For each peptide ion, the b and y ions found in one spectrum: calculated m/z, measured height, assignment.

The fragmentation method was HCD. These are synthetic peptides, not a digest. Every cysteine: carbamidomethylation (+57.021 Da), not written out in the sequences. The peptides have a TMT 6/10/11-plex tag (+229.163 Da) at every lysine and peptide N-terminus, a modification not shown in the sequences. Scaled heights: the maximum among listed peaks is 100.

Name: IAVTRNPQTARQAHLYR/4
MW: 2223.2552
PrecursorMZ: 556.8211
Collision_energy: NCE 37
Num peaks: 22
175.119 86 y(1)+
338.182 14 y(2)+
343.254 14 b(1)+
385.758 43 b(5)++
414.291 29 b(2)+
442.779 43 b(6)++
447.578 57 y(11)+++
451.266 14 y(3)+
479.954 29 b(11)+++
513.360 43 b(3)+
546.320 71 b(13)+++
558.307 29 y(9)++
588.325 29 y(4)+
592.006 71 b(14)+++
622.336 14 y(10)++
628.010 29 y(16)+++
629.701 57 b(15)+++
659.362 14 y(5)+
670.863 100 y(11)++
684.055 43 b(16)+++
727.884 29 y(12)++
787.421 14 y(6)+

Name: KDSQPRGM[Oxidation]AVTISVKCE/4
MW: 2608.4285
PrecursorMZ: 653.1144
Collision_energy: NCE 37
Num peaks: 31
148.060 12 y(1)+
294.218 9 b(1)++
308.091 47 y(2)+
351.731 59 b(2)++
390.905 10 b(6)+++
395.247 7 b(3)++
426.228 2 y(5)++
458.924 6 b(8)+++
459.276 17 b(4)++
482.603 11 b(9)+++
482.770 2 y(6)++
515.625 23 b(10)+++
549.308 35 b(11)+++
585.853 7 b(6)++
587.003 5 b(12)+++
587.428 4 b(1)+
614.364 4 b(7)++
616.013 9 b(13)+++
665.349 100 y(3)+
702.455 17 b(2)+
723.400 12 b(9)++
764.417 40 y(4)+
768.122 7 b(15)+++
772.935 10 b(10)++
823.458 19 b(11)++
851.449 79 y(5)+
880.000 5 b(12)++
917.546 3 b(4)+
923.516 10 b(13)++
964.534 15 y(6)+
1065.581 8 y(7)+

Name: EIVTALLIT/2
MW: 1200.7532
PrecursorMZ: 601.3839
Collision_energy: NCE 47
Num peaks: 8
120.066 2 y(1)+
233.150 4 y(2)+
359.213 40 b(1)+
472.297 59 b(2)+
571.365 51 b(3)+
672.413 100 b(4)+
743.450 96 b(5)+
856.534 19 b(6)+

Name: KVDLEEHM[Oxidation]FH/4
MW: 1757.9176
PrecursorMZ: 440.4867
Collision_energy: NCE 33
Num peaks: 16
156.077 36 y(1)+
294.123 6 y(4)++
294.218 4 b(1)++
303.145 9 y(2)+
343.752 5 b(2)++
358.645 1 y(5)++
401.265 100 b(3)++
437.255 19 b(7)+++
450.181 6 y(3)+
457.807 28 b(4)++
486.267 3 b(8)+++
522.329 58 b(5)++
535.290 1 b(9)+++
586.850 46 b(6)++
587.240 3 y(4)+
655.379 3 b(7)++

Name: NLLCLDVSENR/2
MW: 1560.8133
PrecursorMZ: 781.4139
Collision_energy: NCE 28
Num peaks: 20
175.119 26 y(1)+
289.162 50 y(2)+
344.213 48 b(1)+
418.204 3 y(3)+
457.297 42 b(2)+
505.237 11 y(4)+
570.381 46 b(3)+
604.305 100 y(5)+
719.332 10 y(6)+
730.412 32 b(4)+
832.416 9 y(7)+
843.496 13 b(5)+
958.523 94 b(6)+
992.447 33 y(8)+
1057.591 17 b(7)+
1105.531 32 y(9)+
1144.623 11 b(8)+
1218.615 26 y(10)+
1273.666 11 b(9)+
1387.709 11 b(10)+

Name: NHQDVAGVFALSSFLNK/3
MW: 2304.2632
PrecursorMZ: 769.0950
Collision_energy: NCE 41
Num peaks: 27
241.140 1 b(2)++
305.169 7 b(3)++
344.213 4 b(1)+
362.682 77 b(4)++
376.276 17 y(1)+
412.217 30 b(5)++
447.735 25 b(6)++
476.246 100 b(7)++
481.272 11 b(2)+
490.319 29 y(2)+
525.780 21 b(8)++
599.314 6 b(9)++
603.403 19 y(3)+
609.331 4 b(3)+
634.833 2 b(10)++
724.358 16 b(4)+
750.471 9 y(4)+
823.426 7 b(5)+
837.503 8 y(5)+
894.463 5 b(6)+
924.535 10 y(6)+
951.485 14 b(7)+
1037.619 3 y(7)+
1050.553 7 b(8)+
1108.656 2 y(8)+
1197.621 2 b(9)+
1268.658 1 b(10)+

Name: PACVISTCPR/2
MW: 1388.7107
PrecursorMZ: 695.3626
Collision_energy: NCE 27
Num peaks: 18
175.119 38 y(1)+
272.172 75 y(2)+
327.223 11 b(1)+
398.260 85 b(2)+
432.202 27 y(3)+
533.250 20 y(4)+
558.291 60 b(3)+
620.282 69 y(5)+
657.359 85 b(4)+
733.366 76 y(6)+
770.443 100 b(5)+
832.435 47 y(7)+
857.475 42 b(6)+
958.523 31 b(7)+
992.465 51 y(8)+
1063.502 35 y(9)+
1118.554 65 b(8)+
1215.606 15 b(9)+

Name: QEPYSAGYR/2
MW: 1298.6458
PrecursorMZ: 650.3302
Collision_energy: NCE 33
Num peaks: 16
175.119 37 y(1)+
338.182 1 y(2)+
358.229 39 b(1)+
395.204 5 y(3)+
466.241 5 y(4)+
487.271 85 b(2)+
553.273 5 y(5)+
584.324 6 b(3)+
716.336 2 y(6)+
747.387 18 b(4)+
813.389 100 y(7)+
834.419 20 b(5)+
905.457 20 b(6)+
942.432 36 y(8)+
962.478 38 b(7)+
1125.541 22 b(8)+

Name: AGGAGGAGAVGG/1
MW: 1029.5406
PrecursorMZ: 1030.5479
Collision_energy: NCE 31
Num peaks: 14
301.207 22 b(1)+
358.229 12 b(2)+
415.250 16 b(3)+
486.287 34 b(4)+
543.309 22 b(5)+
545.268 1 y(8)+
600.330 31 b(6)+
671.367 43 b(7)+
673.326 1 y(10)+
728.389 43 b(8)+
730.348 5 y(11)+
799.426 100 b(9)+
898.494 73 b(10)+
955.516 17 b(11)+

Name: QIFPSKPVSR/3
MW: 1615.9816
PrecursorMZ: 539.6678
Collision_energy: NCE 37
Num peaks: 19
120.081 39 imm(F)
175.119 91 y(1)+
262.151 6 y(2)+
358.229 79 b(1)+
408.269 4 y(5)++
458.272 34 y(4)+
471.313 83 b(2)+
500.311 56 y(7)++
573.845 58 y(8)++
580.366 100 b(6)++
618.381 60 b(3)+
628.892 6 b(7)++
630.387 42 y(9)++
678.426 28 b(8)++
721.942 62 b(9)++
902.562 10 y(6)+
999.615 98 y(7)+
1146.683 29 y(8)+
1259.767 16 y(9)+

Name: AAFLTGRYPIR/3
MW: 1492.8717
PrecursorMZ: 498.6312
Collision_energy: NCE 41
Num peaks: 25
175.119 86 y(1)+
193.132 2 y(3)++
288.203 4 y(2)+
301.207 20 b(1)+
352.714 2 y(5)++
372.244 76 b(2)+
381.224 4 y(6)++
385.256 30 y(3)+
431.748 3 y(7)++
473.787 41 b(7)++
488.290 5 y(8)++
519.313 100 b(3)+
548.319 30 y(4)+
555.319 13 b(8)++
561.825 4 y(9)++
597.343 8 y(10)++
603.845 7 b(9)++
632.397 27 b(4)+
660.387 10 b(10)++
733.445 6 b(5)+
761.442 2 y(6)+
790.466 5 b(6)+
862.489 5 y(7)+
975.573 2 y(8)+
1122.642 1 y(9)+